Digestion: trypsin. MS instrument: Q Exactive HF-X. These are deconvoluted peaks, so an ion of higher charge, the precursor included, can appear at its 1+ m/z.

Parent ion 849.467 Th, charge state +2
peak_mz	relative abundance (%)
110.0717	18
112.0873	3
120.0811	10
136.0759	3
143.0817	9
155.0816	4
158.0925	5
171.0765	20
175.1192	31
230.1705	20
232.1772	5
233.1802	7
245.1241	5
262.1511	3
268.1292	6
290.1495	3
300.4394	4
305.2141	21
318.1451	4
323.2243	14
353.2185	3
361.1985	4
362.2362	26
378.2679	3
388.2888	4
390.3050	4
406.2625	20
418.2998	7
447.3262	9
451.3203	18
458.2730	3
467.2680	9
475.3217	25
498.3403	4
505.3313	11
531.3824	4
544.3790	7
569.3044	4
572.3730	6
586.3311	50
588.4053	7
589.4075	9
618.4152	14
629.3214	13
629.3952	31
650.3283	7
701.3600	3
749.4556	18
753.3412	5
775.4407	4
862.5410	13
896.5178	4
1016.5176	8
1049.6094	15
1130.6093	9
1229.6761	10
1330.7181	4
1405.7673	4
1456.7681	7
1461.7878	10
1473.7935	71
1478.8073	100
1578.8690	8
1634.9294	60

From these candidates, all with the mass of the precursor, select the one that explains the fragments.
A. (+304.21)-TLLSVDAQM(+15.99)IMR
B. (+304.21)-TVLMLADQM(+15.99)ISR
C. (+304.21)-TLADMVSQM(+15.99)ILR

Option B, (+304.21)-TVLMLADQM(+15.99)ISR. Number of matched b and y ions: 2 for A, 8 for B and 2 for C.

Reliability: 0.99
Peak labels:
586.3311,y5-CH4SO
175.1192,y1
305.2141,tag ion
406.2625,b1
749.4556,b4
618.4152,b3
862.5410,b5
505.3313,b2
1016.5176,y9-CH4SO
650.3283,y5
158.0925,y1-NH3
245.1241,y2-NH3
701.3600,y6-CH4SO
458.2730,y4-CH4SO
112.0873,R-NH3 immonium
262.1511,y2
378.2679,a1